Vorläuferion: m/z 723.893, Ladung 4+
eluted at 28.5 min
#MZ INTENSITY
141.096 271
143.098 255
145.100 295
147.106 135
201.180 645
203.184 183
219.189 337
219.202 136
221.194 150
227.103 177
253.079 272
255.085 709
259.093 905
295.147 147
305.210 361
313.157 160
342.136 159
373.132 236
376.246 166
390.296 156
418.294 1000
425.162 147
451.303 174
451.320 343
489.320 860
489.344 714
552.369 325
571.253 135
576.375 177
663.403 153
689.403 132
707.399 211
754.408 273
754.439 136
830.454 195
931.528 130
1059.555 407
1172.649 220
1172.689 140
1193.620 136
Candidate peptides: {"(itraq8)-IAPEDTQIPAGSIGGGTLGVSDTK(itraq8)": "90%"}
Molecular formula: C111[13C]14H210N32[15N]2O43 | Calculated mass: 2891.5701 Da | Share of listed intensity explained: 25% | Bond coverage: 7 of 23 | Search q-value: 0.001 | Precursor neutral mass: 2891.543 Da | Peptide ends: one end was not made by the enzyme
Peak assignments: {"y1": 451.320, "y2": 552.369, "y4": 754.439, "b1": 418.294, "b5": 830.454, "b7": 1059.555, "b8": 1172.649, "y22-H2O++": 1193.620, "a1": 390.296}

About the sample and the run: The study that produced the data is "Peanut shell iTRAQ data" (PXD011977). Source species: Arachis hypogaea. Sample conditions: run type: fraction series; material: shell; extract: high-pH reversed-phase peptide fraction; itraq channels: mixed treatment conditions. Proteolysis: trypsin. The spectra were recorded on TripleTOF 5600.